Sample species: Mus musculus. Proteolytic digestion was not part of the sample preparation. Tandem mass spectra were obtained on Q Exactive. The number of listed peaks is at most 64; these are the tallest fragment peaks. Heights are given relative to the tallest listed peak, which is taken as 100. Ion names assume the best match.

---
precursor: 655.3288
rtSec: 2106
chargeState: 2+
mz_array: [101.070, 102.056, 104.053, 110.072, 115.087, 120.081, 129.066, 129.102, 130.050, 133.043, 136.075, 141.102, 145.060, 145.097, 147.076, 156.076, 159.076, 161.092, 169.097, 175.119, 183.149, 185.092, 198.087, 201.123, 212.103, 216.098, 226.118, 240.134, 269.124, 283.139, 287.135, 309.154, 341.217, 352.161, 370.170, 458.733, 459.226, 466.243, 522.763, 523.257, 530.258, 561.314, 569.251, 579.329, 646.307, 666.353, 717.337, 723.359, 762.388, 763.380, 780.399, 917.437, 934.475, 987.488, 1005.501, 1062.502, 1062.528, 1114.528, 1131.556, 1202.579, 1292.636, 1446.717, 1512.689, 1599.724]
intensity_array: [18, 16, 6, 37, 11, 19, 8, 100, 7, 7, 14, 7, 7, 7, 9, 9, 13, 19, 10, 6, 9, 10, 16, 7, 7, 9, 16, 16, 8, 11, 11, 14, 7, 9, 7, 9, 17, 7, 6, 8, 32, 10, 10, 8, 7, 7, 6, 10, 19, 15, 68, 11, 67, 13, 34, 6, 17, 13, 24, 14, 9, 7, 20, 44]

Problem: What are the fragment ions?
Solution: 161.09 (y2+ +AA), 530.26 (y7+), 466.24 (b5+), 579.33 (b6+ +L), 666.35 (b7+ +S), 780.40 (b8+ +N), 934.48 (b10+ +PG), 1005.50 (b11+ +A), 1062.53 (b12+ +G), 287.14 (y4-H2O+), 561.31 (b6-H2O+), 762.39 (b8-H2O+), 763.38 (b8-NH3+), 917.44 (b10-NH3+), 458.73 (b10-H2O++), 459.23 (b10-NH3++), 987.49 (b11-H2O+), 522.76 (b12-H2O++), 523.26 (b12-NH3++), 1131.56 (b13-H2O+), 1202.58 (b14-H2O+), 101.07 (internal-GA-CO), 129.07 (internal-GA), 145.06 (internal-GS), 159.08 (internal-SA), 198.09 (internal-AGS-H2O), 201.12 (internal-SL), 212.10 (internal-NP), 216.10 (internal-AGS), 226.12 (internal-PGA), 269.12 (internal-NPG), 283.14 (internal-PGAG), 370.17 (internal-PGAGS), 110.07 (imm(H))

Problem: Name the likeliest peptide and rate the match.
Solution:
1. LGAHSLSNPGAGSAA [99%]

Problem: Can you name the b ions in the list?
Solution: b5, b6, b7, b8, b10, b11 and b12.

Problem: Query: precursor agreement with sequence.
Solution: The error is +0.6 ppm, given a calculated m/z of 655.3284.

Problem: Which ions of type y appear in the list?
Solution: y2 and y7.